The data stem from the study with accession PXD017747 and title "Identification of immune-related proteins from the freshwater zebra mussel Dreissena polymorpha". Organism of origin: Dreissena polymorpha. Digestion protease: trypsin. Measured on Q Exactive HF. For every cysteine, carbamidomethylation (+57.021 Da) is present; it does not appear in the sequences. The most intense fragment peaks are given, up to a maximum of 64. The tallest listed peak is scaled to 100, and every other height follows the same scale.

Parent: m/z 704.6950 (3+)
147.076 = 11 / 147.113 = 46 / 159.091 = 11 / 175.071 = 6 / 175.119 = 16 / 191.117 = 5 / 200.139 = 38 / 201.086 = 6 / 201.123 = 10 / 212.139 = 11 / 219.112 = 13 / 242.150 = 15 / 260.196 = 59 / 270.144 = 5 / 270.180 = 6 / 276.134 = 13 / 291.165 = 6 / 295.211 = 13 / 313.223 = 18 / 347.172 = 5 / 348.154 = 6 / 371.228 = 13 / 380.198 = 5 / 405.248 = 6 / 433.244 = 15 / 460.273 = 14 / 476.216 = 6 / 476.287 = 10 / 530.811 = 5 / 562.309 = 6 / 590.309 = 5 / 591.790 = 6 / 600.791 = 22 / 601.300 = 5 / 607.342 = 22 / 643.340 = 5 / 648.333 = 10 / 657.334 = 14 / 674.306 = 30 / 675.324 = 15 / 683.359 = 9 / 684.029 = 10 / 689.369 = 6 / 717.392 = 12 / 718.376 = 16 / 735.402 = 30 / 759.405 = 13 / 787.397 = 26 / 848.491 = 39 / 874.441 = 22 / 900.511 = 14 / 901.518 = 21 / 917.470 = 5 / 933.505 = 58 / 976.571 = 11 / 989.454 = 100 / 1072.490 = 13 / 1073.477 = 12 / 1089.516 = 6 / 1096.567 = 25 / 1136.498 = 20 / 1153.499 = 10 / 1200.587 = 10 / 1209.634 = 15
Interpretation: SSIDRDISDM[Oxidation]KIQFAELK, probability 99%
Modified residues: oxidation on M10; Formula: C90H150N24O32S; Calculated monoisotopic mass: 2111.0569 Da; Protein match: SUEL-type lectin domain-containing protein (DPMN_096339, A0A9D4L9P8); Position in protein: 40-57; Protein's organism: Dreissena polymorpha
Fragment assignments: 989.454 = b9, 260.196 = y2, 147.113 = y1, 848.491 = y7, 674.306 = b6, 735.402 = y6, 787.397 = b7, 874.441 = b8, 607.342 = y5, 1136.498 = b10, 718.376 = y6-NH3, 242.150 = internal IQ, 460.273 = y4, 219.112 = internal FA, 276.134 = internal QF, 1072.490 = b10-CH4SO, 371.228 = y3-H2O, 717.392 = y6-H2O, 976.571 = y8, 147.076 = a2, 1200.587 = b11-CH4SO, 201.123 = internal SI, 683.359 = prec-CH4SO+++, 201.086 = internal AE, 348.154 = internal FAE, 175.071 = b2, 562.309 = y9++, 476.216 = internal QFAE, 347.172 = internal QFA, 590.309 = y5-NH3, 270.144 = b3-H2O, 191.117 = internal FA-CO
Probably mixed in: AKIYPFVEGISGK, charge 2, m/z 704.90; its peaks: 200.139 = b2, 291.165 = y3, 313.223 = b3, 476.287 = b4, 933.505 = y9, 1096.567 = y10